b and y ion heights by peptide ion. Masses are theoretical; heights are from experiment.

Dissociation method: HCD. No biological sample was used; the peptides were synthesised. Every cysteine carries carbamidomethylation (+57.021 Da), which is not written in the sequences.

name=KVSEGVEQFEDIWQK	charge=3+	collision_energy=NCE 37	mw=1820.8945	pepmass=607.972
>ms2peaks
147.113 / 3799 y1
228.171 / 900 b2
275.171 / 4600 y2
287.671 / 200 y4^2
315.203 / 600 b3
429.222 / 200 b8^2
461.251 / 9399 y3
501.267 / 4900 b5
574.335 / 3701 y4
600.335 / 8799 b6
689.362 / 5498 y5
729.378 / 5000 b7
818.404 / 10000 y6
857.436 / 3501 b8
965.473 / 3401 y7
1004.505 / 300 b9
1093.531 / 400 y8
1248.574 / 600 b11

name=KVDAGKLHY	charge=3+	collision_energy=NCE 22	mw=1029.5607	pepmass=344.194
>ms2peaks
182.081 / 6201 y1
228.171 / 300 b2
280.663 / 400 y4^2
309.174 / 2000 y5^2
319.140 / 900 y2
343.198 / 2300 b3
344.692 / 8799 y6^2
402.206 / 7100 y7^2
414.235 / 400 b4
425.251 / 4099 b8^2
432.224 / 2200 y3
451.740 / 10000 y8^2
471.256 / 700 b5
560.319 / 700 y4
617.341 / 2200 y5
688.378 / 600 y6
803.405 / 2100 y7

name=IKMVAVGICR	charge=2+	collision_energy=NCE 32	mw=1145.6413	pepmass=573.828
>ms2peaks
175.119 / 1200 y1
242.186 / 2100 b2
335.150 / 300 y2
373.227 / 1500 b3
472.295 / 300 b4
505.255 / 1801 y4
517.286 / 2500 y9^2
543.332 / 200 b5
604.324 / 1899 y5
675.361 / 4500 y6
774.429 / 4399 y7
905.470 / 10000 y8
1033.565 / 300 y9